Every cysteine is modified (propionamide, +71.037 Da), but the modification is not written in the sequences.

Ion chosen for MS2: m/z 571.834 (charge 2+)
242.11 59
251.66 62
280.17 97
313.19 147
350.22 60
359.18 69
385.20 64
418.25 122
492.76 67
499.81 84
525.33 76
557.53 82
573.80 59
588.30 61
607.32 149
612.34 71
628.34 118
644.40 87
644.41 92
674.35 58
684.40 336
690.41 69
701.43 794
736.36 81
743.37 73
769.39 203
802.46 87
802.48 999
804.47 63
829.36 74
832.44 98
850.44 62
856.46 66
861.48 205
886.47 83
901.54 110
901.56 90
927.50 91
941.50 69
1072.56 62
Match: SGPVTGLLATAR (confidence 99%)
Mods: none | Formula: C49H87N15O16 | Calculated mass: 1141.6455 Da | Backbone bonds with an ion: 7 of 11 | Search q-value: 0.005 | Protein match: Caskin-1 (CASKIN1, Q8WXD9) | Protein's organism: Homo sapiens | Peptide ends: one end was not made by the enzyme | Stretches of unproven order: S1-G2, A9-R12
Peaks accounted for: 802.48 [y8]; 701.43 [y7]; 684.40 [y7-NH3]; 418.25 [y4]; 901.54 [y9]; 644.41 [y6]; 499.81 [y10^2]; 612.34 [b7]; 242.11 [b3]

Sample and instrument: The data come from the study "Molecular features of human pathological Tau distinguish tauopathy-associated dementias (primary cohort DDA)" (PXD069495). Sampled organism(s): Homo sapiens. The sample: material: cerebral cortex; clinical group: chronic traumatic encephalopathy; extract: sarkosyl-insoluble fraction. The proteins were cleaved with trypsin. The instrument was timsTOF Pro.